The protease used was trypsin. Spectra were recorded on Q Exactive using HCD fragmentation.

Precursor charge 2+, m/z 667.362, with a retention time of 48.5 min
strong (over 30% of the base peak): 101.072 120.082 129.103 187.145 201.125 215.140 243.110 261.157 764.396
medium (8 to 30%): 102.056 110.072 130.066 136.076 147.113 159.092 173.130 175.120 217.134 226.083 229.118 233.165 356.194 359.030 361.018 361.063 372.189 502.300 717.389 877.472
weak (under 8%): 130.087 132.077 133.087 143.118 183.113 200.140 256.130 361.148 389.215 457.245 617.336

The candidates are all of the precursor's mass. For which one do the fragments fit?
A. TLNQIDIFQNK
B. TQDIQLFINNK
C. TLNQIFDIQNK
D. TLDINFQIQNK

Answer: C, TLNQIFDIQNK.

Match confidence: high
Assignments: {"147.113": "y1", "261.157": "y2", "389.215": "y3", "502.300": "y4", "764.396": "y6", "877.472": "y7", "215.140": "b2", "457.245": "b4", "717.389": "b6", "129.103": "y1-18", "130.087": "y1-17", "372.189": "y3-17", "187.145": "a2", "201.125": "internal DI-28", "229.118": "internal DI", "243.110": "internal NQ", "356.194": "internal LNQ", "101.072": "immonium Q", "120.082": "immonium F"}